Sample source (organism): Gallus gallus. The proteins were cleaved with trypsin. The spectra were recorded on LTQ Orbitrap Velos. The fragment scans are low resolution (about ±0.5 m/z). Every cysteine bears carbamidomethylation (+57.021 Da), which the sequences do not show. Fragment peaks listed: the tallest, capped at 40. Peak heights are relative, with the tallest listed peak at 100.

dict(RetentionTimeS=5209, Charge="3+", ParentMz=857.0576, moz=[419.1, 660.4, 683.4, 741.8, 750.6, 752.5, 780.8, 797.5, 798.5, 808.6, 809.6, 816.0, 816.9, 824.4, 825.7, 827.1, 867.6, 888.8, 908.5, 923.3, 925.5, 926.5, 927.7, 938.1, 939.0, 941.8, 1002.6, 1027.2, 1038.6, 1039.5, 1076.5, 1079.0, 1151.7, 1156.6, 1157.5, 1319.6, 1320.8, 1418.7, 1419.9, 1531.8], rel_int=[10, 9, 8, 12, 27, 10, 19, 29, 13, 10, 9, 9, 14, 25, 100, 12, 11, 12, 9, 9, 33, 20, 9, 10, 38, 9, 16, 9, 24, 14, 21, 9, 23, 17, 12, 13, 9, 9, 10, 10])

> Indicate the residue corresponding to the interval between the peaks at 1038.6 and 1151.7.
The peaks are 113.1 apart, matching leucine or isoleucine (L/I) with residue mass 113.1.

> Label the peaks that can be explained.
* 660.4 = b10 2+
* 683.4 = y5
* 752.5 = b6
* 797.5 = y6
* 798.5 = y6 isotope
* 808.6 = b19 3+
* 867.6 = b7
* 908.5 = y7-NH3
* 925.5 = y7
* 926.5 = y7 isotope
* 938.1 = y15 2+
* 1002.6 = y16 2+
* 1038.6 = y8
* 1039.5 = y8 isotope
* 1151.7 = y9
* 1156.6 = b9
* 1157.5 = b9 isotope
* 1319.6 = b10
* 1320.8 = b10 isotope
* 1418.7 = b11
* 1531.8 = b12

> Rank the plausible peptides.
RFDFEGDCEYVLIQNYCGRK (confident)

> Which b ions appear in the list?
b6, b7, b9, b10, b11, b12 and b19.